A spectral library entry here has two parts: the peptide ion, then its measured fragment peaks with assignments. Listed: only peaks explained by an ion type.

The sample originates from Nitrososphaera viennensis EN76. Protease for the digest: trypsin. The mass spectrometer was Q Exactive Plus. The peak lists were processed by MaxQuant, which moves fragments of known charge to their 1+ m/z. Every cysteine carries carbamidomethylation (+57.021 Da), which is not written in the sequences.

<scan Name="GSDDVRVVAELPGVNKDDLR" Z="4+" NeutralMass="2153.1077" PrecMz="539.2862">
<mz_array>155.0814 175.1187 201.0871 242.0762 288.2026 368.1943 403.2314 518.2590 611.3090 630.2804 729.3461 760.3919 916.4771 1013.5412 1028.5081</mz_array>
<intensity_array>226 51 88 31 999 48 63 83 49 84 36 258 124 869 37</intensity_array>
<assignment>"PG internal" "y1" "AE internal" "b3-H2O" "y2" "PGVN internal" "y3" "y4" "b12-NH3^2" "b6" "b7" "y6" "y8" "y9" "b10"</assignment>
</scan>
Match confidence: near certain, 99%

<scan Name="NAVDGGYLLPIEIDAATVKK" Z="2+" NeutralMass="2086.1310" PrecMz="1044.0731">
<mz_array>158.0925 186.0872 268.1280 275.2082 278.1126 285.1557 340.1868 391.1949 393.1405 400.1819 453.2721 475.3229 497.1977 514.2247 568.2967 617.3998 649.2925 659.2776 660.2623 677.2891 732.4249 772.3661 773.3481 790.3716 845.5080 885.4429 886.4371 903.4586 974.5466 1166.6771 1184.6901 1297.7716 1410.8481 1573.9178 1630.9286 1687.9716 1802.9900</mz_array>
<intensity_array>88 164 16 26 16 125 35 24 43 12 16 31 19 17 22 89 25 14 49 50 30 34 67 81 32 11 15 47 32 18 999 290 159 41 35 81 184</intensity_array>
<assignment>"a2" "b2" "b3-NH3" "y2" "GGY internal" "b3" "PIE internal" "GGYL internal" "DGGY internal" "b4" "LPIE internal" "y4" "b6-NH3" "b6" "PIEID internal" "y6" "a7" "b7-H2O" "b7-NH3" "b7" "y7" "b8-H2O" "b8-NH3" "b8" "y8" "b9-H2O" "b9-NH3" "b9" "y9" "y11-H2O" "y11" "y12" "y13" "y14" "y15" "y16" "y17"</assignment>
</scan>
Match confidence: near certain, 99%

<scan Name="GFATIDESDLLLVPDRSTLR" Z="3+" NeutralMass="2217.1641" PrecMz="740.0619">
<mz_array>175.1191 177.1020 197.1292 205.0972 276.1343 359.1723 377.1810 472.2608 632.3882 641.8972 742.9291 827.4496 921.4968 1039.6064 1613.8823 1728.9158 1943.0588</mz_array>
<intensity_array>196 804 40 700 168 208 169 42 66 101 227 116 133 47 342 999 232</intensity_array>
<assignment>"y1" "a2" "VP internal" "b2" "b3" "b4-H2O" "b4" "y8^2" "y5" "y11^2" "y13^2" "y7-NH3" "y16^2" "y9-NH3" "y14" "y15" "y17"</assignment>
</scan>
Match confidence: near certain, 99%

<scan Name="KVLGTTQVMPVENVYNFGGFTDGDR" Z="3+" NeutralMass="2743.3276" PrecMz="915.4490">
<mz_array>197.1285 214.1192 226.0820 230.1127 244.0932 278.1140 326.1704 341.2554 343.1611 347.1674 440.2132 462.1922 481.3187 499.3257 539.2814 563.2433 699.3772 702.3444 710.3094 728.4289 748.9222 767.3291 824.3529 827.4992 930.5402 940.5312 958.5396 961.0040 971.4221 1055.5897 1068.4340 1085.4633 1154.6562 1231.5055 1248.5306 1283.7083 1347.6061 1397.7454 1496.8115 1590.6774 1786.8152</mz_array>
<intensity_array>163 28 25 32 66 83 228 33 35 392 309 81 14 16 131 108 36 20 72 88 29 252 912 304 23 46 913 34 561 37 29 736 119 116 999 119 55 78 126 21 33</intensity_array>
<assignment>"PV internal" "NV internal" "EN-H2O internal" "TQ internal" "EN internal" "YN internal" "PVE internal" "b3" "VEN internal" "y3" "PVEN internal" "y4" "b5-H2O" "b5" "PVENV internal" "y5" "b13^2" "PVENVY internal" "y6" "b7" "b14^2" "y7" "y8" "b8" "a9" "b9-H2O" "b9" "b17^2" "y9" "b10" "y10-NH3" "y10" "b11" "y11-NH3" "y11" "b12" "y12" "b13" "b14" "y14" "y16"</assignment>
</scan>
Match confidence: near certain, 99%